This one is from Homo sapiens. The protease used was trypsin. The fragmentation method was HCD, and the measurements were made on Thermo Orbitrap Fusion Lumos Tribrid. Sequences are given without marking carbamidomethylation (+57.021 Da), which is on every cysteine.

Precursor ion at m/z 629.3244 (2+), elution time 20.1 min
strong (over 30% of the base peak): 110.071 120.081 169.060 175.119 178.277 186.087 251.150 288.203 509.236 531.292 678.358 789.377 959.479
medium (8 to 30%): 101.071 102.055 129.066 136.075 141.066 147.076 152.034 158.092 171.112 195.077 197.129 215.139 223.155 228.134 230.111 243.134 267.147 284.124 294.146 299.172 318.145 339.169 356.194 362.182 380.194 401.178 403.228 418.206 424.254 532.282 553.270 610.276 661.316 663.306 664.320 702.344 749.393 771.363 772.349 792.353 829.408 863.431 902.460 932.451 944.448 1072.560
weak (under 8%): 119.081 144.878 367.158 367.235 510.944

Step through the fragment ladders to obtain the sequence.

The precursor m/z of 629.3244 at charge 2+ translates to a neutral mass of 1256.634 Da.

y ions, from the C-terminus, starting at water plus a proton (19.018):
y1 175.119: +156.101 = R
y2 288.203: +113.084 = L/I
y3 403.228: +115.025 = D
y5 661.316: +258.088 = perhaps E + E
y6 789.377: +128.061 = Q
y7 902.460: +113.083 = L/I
y8 959.479: +57.019 = G
y9 1072.560: +113.081 = L/I
Delta mass, final y ion to intact peptide (MH+): 185.08 = perhaps A + N, or G + Q (order unknown)

b ladder as read from the N-terminus, with a proton (1.007) as the base:
b2 186.087: +185.080 = perhaps A + N, or G + Q (order unknown)
b3 299.172: +113.085 = L/I
b4 356.194: +57.022 = G

These steps get as far as [185.080 Da]LGLQ[258.088 Da]DLR, leaving the gaps open. L = Leu or Ile.

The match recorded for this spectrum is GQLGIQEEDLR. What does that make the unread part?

185.080 = GQ (calculated 185.080)
258.088 = EE (calculated 258.085)
Total: 1256.636 Da calculated, 1256.634 Da from the precursor.

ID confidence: almost certain
Fragment matches: y1 (175.119) | y2 (288.203) | y3 (403.228) | y5 (661.316) | y6 (789.377) | y7 (902.460) | y8 (959.479) | y9 (1072.560) | b2 (186.087) | b3 (299.172) | b4 (356.194) | y6-H2O (771.363) | y6-NH3 (772.349) | b2-NH3 (169.060) | b4-NH3 (339.169) | a2 (158.092) | int(LG) (171.112) | imm Q (101.071) | imm E (102.055)